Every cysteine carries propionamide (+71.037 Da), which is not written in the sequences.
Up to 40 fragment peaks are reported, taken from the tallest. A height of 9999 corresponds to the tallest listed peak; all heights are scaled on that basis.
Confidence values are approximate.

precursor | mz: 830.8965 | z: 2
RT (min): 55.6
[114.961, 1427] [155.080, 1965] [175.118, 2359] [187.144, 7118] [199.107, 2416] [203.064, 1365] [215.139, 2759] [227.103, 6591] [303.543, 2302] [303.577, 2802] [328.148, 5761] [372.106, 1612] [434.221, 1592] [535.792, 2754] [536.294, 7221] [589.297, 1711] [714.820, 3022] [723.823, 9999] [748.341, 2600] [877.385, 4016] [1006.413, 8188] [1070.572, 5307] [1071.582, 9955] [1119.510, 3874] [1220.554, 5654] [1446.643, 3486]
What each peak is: 175.118 y1 | 187.144 a2 | 199.107 internal PE-CO | 215.139 b2 | 227.103 internal PE | 328.148 internal PET | 434.221 y3 | 714.820 y12-H2O(2+) | 723.823 y12(2+) | 748.341 y6 | 877.385 y7 | 1006.413 y8 | 1119.510 y9 | 1220.554 y10 | 1446.643 y12
Candidate: TLPETIEEAENMQR [secure]
PTMs: none; Mass error: +0.6 ppm; Matched intensity: 64%; Protein's organism: Bos taurus; Stretches of unproven order: T1-L2, P3-E4, A9-N11, M12-Q13

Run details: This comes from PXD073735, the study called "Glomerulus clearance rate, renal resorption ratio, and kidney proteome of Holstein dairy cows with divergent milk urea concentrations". Sample source (organism): Bos taurus. Recorded for this sample: strain: German Holstein; material: kidney cortex and medulla; medium: total mixed ration, 15% crude protein. The digestion used trypsin. Instrument used: Q Exactive HF.